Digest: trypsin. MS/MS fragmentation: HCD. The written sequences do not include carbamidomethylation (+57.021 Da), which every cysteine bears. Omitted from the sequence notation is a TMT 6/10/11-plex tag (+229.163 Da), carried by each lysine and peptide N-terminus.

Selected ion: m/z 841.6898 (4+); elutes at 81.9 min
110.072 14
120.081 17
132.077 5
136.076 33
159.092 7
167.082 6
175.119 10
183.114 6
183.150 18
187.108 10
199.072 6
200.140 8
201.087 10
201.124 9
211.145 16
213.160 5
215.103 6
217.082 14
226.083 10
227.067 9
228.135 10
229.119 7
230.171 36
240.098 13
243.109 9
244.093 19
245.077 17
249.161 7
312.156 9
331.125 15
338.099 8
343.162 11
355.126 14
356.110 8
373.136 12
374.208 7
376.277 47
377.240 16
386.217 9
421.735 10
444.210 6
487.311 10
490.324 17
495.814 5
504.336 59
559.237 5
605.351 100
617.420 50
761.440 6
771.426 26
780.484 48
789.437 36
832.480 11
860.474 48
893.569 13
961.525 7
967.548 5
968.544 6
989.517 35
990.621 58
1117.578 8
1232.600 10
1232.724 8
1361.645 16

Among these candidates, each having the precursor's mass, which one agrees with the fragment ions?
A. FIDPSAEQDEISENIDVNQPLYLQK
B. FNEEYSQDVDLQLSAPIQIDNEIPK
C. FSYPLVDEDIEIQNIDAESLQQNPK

Pick A, FIDPSAEQDEISENIDVNQPLYLQK. Counting the matched b and y ions gives 17 for A, 2 for B and 2 for C.

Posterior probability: 0.99
What each peak is: 120.08 -> imm F, 136.08 -> imm Y, 183.11 -> int. IS-H2O, 183.15 -> int. PL-CO, 187.11 -> int. DV-CO, 199.07 -> int. SE-H2O, 200.14 -> int. NI-CO, 201.09 -> int. AE, 201.12 -> int. IS, 211.15 -> int. PL, 215.10 -> int. DV, 217.08 -> int. SE, 227.07 -> int. DE-H2O, 228.14 -> int. NI, 229.12 -> int. ID, 230.17 -> intact tag, 243.11 -> int. NQ, 244.09 -> int. QD, 245.08 -> int. DE, 331.13 -> int. SEN, 343.16 -> int. NID, 355.13 -> int. EQD-H2O, 373.14 -> int. EQD, 374.21 -> int. PLY, 376.28 -> y1, 377.24 -> b1, 444.21 -> int. ISEN, 487.31 -> y2-NH3, 490.32 -> b2, 495.81 -> y6^2, 504.34 -> y2, 605.35 -> b3, 617.42 -> y3, 761.44 -> a5, 771.43 -> b5-H2O, 780.48 -> y4, 789.44 -> b5, 832.48 -> a6, 860.47 -> b6, 893.57 -> y5, 961.53 -> a7, 989.52 -> b7, 990.62 -> y6, 1117.58 -> b8, 1232.60 -> b9, 1232.72 -> y8, 1361.65 -> b10